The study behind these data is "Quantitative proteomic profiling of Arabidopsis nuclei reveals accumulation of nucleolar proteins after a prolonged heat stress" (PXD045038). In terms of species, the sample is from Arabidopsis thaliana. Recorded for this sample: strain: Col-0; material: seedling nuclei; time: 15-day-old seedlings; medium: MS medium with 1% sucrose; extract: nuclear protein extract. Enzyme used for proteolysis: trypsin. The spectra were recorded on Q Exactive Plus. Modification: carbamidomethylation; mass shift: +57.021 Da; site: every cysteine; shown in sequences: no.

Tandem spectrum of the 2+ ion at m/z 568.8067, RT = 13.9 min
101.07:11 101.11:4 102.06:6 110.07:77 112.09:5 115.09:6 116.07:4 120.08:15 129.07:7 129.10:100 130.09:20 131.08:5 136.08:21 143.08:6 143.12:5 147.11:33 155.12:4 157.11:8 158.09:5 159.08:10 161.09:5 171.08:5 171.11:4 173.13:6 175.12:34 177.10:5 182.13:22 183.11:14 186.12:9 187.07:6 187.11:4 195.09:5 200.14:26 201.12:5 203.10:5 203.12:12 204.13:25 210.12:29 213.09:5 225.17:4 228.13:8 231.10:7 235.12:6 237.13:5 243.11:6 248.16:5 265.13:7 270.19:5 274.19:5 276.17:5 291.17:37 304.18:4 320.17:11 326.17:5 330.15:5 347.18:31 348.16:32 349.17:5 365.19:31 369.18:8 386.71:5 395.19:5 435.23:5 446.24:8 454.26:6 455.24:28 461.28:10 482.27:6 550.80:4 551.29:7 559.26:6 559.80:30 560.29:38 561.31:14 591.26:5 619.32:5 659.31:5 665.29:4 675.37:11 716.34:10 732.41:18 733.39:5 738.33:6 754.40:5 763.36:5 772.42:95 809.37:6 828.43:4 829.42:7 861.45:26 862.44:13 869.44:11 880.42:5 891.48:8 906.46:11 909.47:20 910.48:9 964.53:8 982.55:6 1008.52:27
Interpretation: QVHPDVGISGK
Certainty: 0.99
Mods: none; Chemical formula: C49H81N15O16; Calculated monoisotopic mass: 1135.5986 Da; Precursor mass error: +0.2 ppm; Explained intensity: 61%; From protein: Histone H2B.4 (At2g37470, Q9ZUS0); Protein's organism: Arabidopsis thaliana; Measured neutral mass: 1135.599 Da
Peaks accounted for: 101.07 -> a1 | 101.11 -> imm. K | 110.07 -> imm. H | 129.10 -> y1-H2O | 130.09 -> y1-NH3 | 143.12 -> int. GI-CO | 147.11 -> y1 | 171.11 -> int. GI | 173.13 -> int. IS-CO | 183.11 -> int. IS-H2O | 186.12 -> y2-H2O | 187.11 -> y2-NH3 | 200.14 -> a2 | 201.12 -> int. IS | 204.13 -> y2 | 210.12 -> b2-H2O | 213.09 -> int. PD | 228.13 -> b2 | 235.12 -> int. HP | 237.13 -> int. VH | 291.17 -> y3 | 347.18 -> b3-H2O | 348.16 -> b3-NH3 | 365.19 -> b3 | 369.18 -> int. PDVG | 386.71 -> y8++ | 446.24 -> y9-H2O++ | 455.24 -> y9++ | 461.28 -> y5 | 559.26 -> b5-H2O | 559.80 -> prec-H2O++ | 560.29 -> prec-NH3++ | 659.31 -> b6-NH3 | 675.37 -> y7 | 716.34 -> b7-NH3 | 754.40 -> y8-H2O | 772.42 -> y8 | 828.43 -> b8-H2O | 829.42 -> b8-NH3 | 891.48 -> y9-H2O